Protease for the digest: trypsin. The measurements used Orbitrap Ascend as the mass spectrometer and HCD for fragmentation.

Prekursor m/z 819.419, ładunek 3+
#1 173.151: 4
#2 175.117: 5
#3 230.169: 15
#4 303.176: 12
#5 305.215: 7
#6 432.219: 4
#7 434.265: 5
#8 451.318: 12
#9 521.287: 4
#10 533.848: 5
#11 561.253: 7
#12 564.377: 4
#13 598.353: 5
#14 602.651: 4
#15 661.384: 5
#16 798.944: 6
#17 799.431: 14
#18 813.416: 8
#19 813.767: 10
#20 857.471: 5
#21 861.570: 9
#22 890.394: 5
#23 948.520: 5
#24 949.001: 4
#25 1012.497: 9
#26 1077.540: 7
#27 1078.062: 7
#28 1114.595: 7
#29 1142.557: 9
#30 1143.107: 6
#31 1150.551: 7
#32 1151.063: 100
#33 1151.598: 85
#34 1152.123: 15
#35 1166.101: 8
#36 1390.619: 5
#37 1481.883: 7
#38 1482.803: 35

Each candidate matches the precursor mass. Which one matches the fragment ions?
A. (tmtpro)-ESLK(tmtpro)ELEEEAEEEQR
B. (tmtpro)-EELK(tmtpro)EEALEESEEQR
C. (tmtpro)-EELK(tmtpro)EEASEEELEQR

Select A ((tmtpro)-ESLK(tmtpro)ELEEEAEEEQR). Per candidate, the matched b and y ions number 12 for A, 7 for B and 5 for C.

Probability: 99%
Labelled peaks: 303.176 y2; 813.416 p-H2O+++; 305.215 whole tag; 561.253 y4; 1077.540 b13++; 175.117 y1; 948.520 b11++; 890.394 y7; 434.265 b1; 598.353 b5++; 1390.619 y11; 533.848 b4++; 521.287 b2; 432.219 y3